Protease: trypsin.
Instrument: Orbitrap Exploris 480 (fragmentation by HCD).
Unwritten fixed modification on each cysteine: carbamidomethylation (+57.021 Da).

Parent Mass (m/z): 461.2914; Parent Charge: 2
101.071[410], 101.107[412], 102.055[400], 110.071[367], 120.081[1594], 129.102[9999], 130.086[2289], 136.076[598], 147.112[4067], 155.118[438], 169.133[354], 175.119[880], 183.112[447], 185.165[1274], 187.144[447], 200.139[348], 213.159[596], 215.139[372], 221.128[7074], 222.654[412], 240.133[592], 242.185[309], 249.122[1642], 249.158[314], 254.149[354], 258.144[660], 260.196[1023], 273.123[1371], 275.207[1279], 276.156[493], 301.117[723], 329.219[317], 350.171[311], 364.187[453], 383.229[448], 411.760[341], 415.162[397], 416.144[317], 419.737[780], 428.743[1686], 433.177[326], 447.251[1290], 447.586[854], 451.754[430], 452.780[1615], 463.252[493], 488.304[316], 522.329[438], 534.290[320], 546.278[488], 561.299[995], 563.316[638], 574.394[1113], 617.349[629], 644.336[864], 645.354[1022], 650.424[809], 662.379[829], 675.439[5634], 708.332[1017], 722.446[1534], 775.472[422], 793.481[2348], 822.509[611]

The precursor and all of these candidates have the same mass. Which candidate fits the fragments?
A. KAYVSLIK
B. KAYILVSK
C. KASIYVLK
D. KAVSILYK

The answer is C. Matched b and y fragment ions: 7 for A, 5 for B, 9 for C and 5 for D.

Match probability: 0.99
Fragment matches:
  129.10 y1-H2O
  147.11 y1
  793.48 y7
  130.09 y1-NH3
  452.78 parent-NH3^2
  722.45 y6
  260.20 y2
  645.35 b6-NH3
  662.38 b6
  563.32 b5
  136.08 Imm-Y
  463.25 internal SIYV
  364.19 internal SIY
  383.23 b4-NH3
  183.11 b2-NH3
  522.33 y4
  775.47 b7
  101.11 a1
  200.14 b2
  242.19 y2-H2O